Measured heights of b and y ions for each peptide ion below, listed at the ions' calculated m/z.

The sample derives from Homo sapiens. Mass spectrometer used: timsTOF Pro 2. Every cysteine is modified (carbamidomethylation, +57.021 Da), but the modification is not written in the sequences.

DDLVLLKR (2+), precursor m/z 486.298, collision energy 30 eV
344.145	54	b3
416.298	62	y3
443.214	35	b4
529.382	35	y4
628.450	100	y5
741.535	41	y6

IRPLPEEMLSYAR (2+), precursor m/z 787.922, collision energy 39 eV
706.425	86	b6
740.376	69	y6
835.467	100	b7
869.419	46	y7
966.508	68	b8
1079.592	74	b9
1095.514	62	y9
1305.651	31	y11
1329.687	81	b11

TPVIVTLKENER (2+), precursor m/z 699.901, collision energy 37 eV
298.176	55	b3
411.260	70	b4
418.204	100	y3
510.329	60	b5
611.376	46	b6
675.342	11	y5
788.426	61	y6
889.474	58	y7
988.542	33	y8
1101.626	35	y9
1200.695	20	y10

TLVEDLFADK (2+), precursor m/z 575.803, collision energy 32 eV
314.207	41	b3
333.177	33	y3
480.245	37	y4
593.329	47	y5
708.356	32	y6
837.399	21	y7
936.467	100	y8
1049.551	34	y9

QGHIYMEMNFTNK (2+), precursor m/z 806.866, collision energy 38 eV
261.156	83	y2
323.146	65	b3
362.203	75	y3
436.230	62	b4
509.272	61	y4
599.294	11	b5
623.315	63	y5
730.334	45	b6
754.355	40	y6
859.377	100	b7
883.398	98	y7
1014.438	89	y8
1104.460	87	b9
1177.502	99	y9
1290.586	39	y10

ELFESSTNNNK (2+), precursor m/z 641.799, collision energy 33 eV
261.156	83	y2
489.242	32	y4
519.245	75	b4
606.277	74	b5
677.321	39	y6
764.353	79	y7
893.396	100	y8
908.400	37	b8
1022.443	64	b9
1040.464	92	y9